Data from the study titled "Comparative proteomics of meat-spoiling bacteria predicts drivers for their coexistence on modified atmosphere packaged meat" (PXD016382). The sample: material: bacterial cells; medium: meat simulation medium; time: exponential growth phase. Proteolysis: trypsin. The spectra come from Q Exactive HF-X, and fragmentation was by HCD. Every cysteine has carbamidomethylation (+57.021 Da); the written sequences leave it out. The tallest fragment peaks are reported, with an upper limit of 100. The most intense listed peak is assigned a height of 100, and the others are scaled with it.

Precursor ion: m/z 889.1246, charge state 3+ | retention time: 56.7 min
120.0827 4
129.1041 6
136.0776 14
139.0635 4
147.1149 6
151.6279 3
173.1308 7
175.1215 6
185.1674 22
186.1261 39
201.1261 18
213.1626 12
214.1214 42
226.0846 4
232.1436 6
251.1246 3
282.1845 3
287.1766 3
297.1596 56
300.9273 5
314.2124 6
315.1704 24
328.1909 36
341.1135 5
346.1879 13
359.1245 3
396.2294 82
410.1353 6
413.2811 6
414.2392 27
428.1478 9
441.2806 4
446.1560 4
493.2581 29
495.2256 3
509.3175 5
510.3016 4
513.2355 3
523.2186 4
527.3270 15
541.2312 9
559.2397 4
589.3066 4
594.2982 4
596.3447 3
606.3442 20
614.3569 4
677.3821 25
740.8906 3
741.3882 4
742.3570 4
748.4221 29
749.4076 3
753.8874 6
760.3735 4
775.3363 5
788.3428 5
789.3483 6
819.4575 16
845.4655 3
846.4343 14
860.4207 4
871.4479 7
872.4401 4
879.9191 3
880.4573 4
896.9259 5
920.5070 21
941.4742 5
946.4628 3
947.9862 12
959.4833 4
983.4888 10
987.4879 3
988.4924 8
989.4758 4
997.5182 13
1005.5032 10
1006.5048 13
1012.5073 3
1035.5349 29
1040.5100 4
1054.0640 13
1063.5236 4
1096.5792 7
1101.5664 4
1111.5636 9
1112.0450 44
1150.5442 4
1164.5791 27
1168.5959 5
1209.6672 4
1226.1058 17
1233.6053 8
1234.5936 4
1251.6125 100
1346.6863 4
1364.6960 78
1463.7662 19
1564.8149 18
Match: ENDSIIVDGLEGDVIIHPEASDVTK - high, 90%
Mods: none
Theoretical neutral mass: 2664.3130 Da
Share of listed intensity explained: 20%
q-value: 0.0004
Organism: Carnobacterium maltaromaticum
Precursor neutral mass: 2664.352 Da
Stretches of unproven order: E1-D3, D8-E11, G12-V14, P18-T24
Annotated peaks:
* 147.1149 = y1
* 846.4343 = y8
* 983.4888 = y9
* 1096.5792 = y10
* 1209.6672 = y11
* 740.8906 = y14 2+
* 947.9862 = y18 2+
* 997.5182 = y19 2+
* 1054.0640 = y20 2+
* 359.1245 = b3
* 446.1560 = b4
* 559.2397 = b5
* 129.1041 = y1-H2O
* 1463.7662 = y14-NH3
* 226.0846 = b2-H2O
* 341.1135 = b3-H2O
* 428.1478 = b4-H2O
* 541.2312 = b5-H2O
* 1251.6125 = b24-NH3 2+
* 741.3882 = y14 2+ isotope